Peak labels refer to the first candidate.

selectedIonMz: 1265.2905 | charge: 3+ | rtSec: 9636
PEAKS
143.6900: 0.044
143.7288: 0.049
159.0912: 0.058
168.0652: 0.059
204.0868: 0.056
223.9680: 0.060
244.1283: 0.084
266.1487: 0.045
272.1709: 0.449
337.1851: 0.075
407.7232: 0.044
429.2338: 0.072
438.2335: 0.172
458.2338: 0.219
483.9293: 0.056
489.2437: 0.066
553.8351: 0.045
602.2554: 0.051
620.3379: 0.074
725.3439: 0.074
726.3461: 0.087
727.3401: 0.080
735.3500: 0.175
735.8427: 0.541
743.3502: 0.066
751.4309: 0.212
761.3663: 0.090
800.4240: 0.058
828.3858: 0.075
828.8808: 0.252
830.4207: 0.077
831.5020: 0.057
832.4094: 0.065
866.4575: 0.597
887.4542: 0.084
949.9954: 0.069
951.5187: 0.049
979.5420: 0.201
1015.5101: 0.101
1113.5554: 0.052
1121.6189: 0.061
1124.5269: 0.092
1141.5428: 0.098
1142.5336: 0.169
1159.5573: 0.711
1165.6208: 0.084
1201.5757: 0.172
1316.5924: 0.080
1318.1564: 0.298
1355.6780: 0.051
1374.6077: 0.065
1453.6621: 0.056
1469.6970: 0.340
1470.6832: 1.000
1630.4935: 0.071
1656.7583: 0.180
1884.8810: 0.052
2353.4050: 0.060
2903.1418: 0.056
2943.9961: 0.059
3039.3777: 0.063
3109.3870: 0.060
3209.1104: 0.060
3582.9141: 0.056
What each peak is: 272.1709: y2 +PR, 458.2338: y4 +GE, 800.4240: y7 +TLQ, 887.4542: y8 +S, 1015.5101: y10 +GA, 1201.5757: y12 +GE, 1316.5924: y13 +N[+0.9840], 1470.6832: y15 +PG, 735.8427: y15++, 1656.7583: y16 +W, 828.8808: y16++, 1884.8810: y18 +DL, 1318.1564: y26++, 761.3663: b8, 832.4094: b9 +A, 1159.5573: b12 +NNV, 1453.6621: y15-NH3, 743.3502: b8-H2O, 1141.5428: b12-H2O, 1142.5336: b12-NH3, 244.1283: int ATA, 266.1487: int PPA, 337.1851: int PPAA, 429.2338: int SLID, 438.2335: int PPAAT, 159.0912: imm W
Assignment: TATADTTVANNVPPAATSLIDLWPGN[+0.9840]GEGASTLQGEPR
ID confidence: highly likely
Modified residues: deamidation on N26 | Chemical formula: C162H257N45O60 | Calculated monoisotopic mass: 3792.8442 Da | Precursor error: +1.4 ppm | Precursor neutral mass: 3792.850 Da

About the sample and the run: This one is from Homo sapiens. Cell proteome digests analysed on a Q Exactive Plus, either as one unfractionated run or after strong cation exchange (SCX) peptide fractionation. Fragmentation method: HCD.